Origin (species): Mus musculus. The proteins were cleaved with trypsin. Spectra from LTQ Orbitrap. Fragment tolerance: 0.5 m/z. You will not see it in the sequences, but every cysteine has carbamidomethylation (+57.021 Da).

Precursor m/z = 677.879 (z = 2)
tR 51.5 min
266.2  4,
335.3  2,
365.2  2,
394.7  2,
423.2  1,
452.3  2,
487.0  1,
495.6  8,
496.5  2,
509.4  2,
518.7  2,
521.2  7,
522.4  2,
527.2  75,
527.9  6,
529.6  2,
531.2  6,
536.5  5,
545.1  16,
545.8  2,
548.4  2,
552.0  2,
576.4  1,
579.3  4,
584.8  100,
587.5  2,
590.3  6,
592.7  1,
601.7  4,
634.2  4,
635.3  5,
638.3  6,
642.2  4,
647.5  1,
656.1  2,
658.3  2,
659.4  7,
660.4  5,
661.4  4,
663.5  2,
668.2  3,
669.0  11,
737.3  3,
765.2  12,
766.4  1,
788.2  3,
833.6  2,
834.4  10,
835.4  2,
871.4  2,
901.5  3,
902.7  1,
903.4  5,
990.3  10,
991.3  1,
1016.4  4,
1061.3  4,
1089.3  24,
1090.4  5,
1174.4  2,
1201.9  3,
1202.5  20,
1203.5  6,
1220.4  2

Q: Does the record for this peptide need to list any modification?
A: Yes, the peptide bears a heavy SILAC label on R5 and a heavy SILAC label on K12.

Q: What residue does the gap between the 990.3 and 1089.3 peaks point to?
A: A residue mass of 99.1, that of valine (V), matches the observed gap of 99.0.

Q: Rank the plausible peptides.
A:
* ADDGR(+6.02)PFPQVIK(+6.02) (prob. 99%)

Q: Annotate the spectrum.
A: 266.2 [y2], 590.3 [y5], 737.3 [y6], 834.4 [y7], 527.2 [y9^2+], 584.8 [y10^2+], 642.2 [y11^2+], 521.2 [b5], 765.2 [b7], 990.3 [b9], 495.6 [b9^2+], 1089.3 [b10], 545.1 [b10^2+], 1202.5 [b11], 601.7 [b11^2+], 1061.3 [a10], 1174.4 [a11], 669.0 [precursor-H2O^2+], 522.4 [b5 iso1], 766.4 [b7 iso1], 835.4 [y7 iso1], 991.3 [b9 iso1], 1090.4 [b10 iso1], 1203.5 [b11 iso1]

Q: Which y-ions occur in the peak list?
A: y2, y5, y6, y7, y9, y10 and y11.

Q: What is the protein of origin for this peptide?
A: Fructose-bisphosphate aldolase A (Aldoa, P05064), residues 88 to 99 (other genes whose proteins hold it: 1).